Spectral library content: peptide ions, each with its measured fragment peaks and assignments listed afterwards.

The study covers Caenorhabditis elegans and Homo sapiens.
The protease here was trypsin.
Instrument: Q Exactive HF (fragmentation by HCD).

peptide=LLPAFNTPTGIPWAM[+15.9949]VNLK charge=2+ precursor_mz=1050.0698
> 147.113 0.11 "y1"
> 147.628 0.06
> 167.551 0.06
> 169.097 0.50
> 175.119 0.14
> 185.166 0.09
> 187.144 0.06
> 199.180 0.16 "a2"
> 211.144 0.09
> 227.174 0.12 "b2"
> 229.118 0.17
> 262.119 0.10
> 262.220 0.06
> 282.182 0.07 "internal-LPA"
> 303.647 0.64
> 304.162 0.15
> 316.165 0.34 "internal-PAF"
> 341.219 0.08
> 355.174 0.06 "internal-PWA"
> 358.160 0.16
> 369.466 0.07
> 374.241 0.08 "y3"
> 401.253 0.08
> 402.217 0.08
> 429.243 0.11
> 430.206 0.30 "internal-PAFN"
> 473.305 0.11 "y4"
> 513.246 0.26
> 514.229 0.10
> 531.254 0.27 "internal-PAFNT"
> 532.270 0.10
> 566.287 0.09
> 601.276 0.11 "internal-PWAM[+15.9949]V"
> 610.312 0.08
> 620.344 0.07 "y5"
> 626.325 0.09
> 691.374 0.19 "y6"
> 715.331 0.10
> 728.745 0.07
> 828.405 0.07
> 855.440 0.07
> 881.445 0.08
> 882.451 0.10
> 883.440 0.08
> 899.474 0.09
> 910.510 0.58 "y8-64"
> 957.480 0.08 "y8-17"
> 974.513 1.00 "y8"
> 1012.543 0.07 "b10"
> 1080.550 0.09
> 1250.644 0.12
> 1260.653 0.12
> 1278.724 0.37 "y12-64"
> 1279.704 0.23
> 1342.726 0.41 "y12"
> 1359.723 0.09
> 1493.801 0.11
> 1547.029 0.07
Estimated confidence: very strong, 99%